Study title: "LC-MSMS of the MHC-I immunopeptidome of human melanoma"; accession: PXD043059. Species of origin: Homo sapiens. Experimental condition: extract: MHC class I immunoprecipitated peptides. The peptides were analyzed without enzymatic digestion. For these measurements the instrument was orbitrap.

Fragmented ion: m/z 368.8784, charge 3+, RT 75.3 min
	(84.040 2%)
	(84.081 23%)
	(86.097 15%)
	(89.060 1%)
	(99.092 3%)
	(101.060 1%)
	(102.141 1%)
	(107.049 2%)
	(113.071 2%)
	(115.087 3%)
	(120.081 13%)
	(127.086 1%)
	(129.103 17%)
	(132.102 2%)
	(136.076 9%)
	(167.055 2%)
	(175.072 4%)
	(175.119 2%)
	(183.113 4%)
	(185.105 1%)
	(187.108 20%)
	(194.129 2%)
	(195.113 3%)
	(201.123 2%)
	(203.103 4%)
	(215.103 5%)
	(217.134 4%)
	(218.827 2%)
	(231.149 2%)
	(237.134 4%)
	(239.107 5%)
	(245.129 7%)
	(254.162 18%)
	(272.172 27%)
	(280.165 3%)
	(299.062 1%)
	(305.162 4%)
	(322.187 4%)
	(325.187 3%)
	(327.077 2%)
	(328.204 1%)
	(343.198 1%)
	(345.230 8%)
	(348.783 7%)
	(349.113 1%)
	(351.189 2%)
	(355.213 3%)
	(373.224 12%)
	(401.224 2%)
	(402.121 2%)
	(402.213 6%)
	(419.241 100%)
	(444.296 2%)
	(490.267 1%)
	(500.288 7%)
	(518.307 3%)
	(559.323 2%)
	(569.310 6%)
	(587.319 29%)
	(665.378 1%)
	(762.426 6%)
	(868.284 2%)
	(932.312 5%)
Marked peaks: y2 +RF = 322.187, y3 +P = 419.241, y4 +V = 518.307, y5 +F = 665.378, y6 +P = 762.426, b2 +DV = 215.103, b3 +K = 343.198, b5 +PF = 587.319, y2-NH3 = 305.162, y3-NH3 = 402.213, b3-H2O = 325.187, b5-H2O = 569.310, a2 = 187.108, a5 = 559.323, internal-PF-CO = 217.134, internal-PF = 245.129, internal-PR = 254.162, internal-KPF = 373.224, immonium K-NH3 = 84.081, immonium F = 120.081
Peptide: DVKPFVPRF, 99%
Modifications: none
Calculated monoisotopic mass: 1103.6128 Da
Mass error: +0.5 ppm
Matched intensity: 61%
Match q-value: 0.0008
Observed mass: 1103.613 Da
Residues whose order the peaks leave open: D1-V2, R8-F9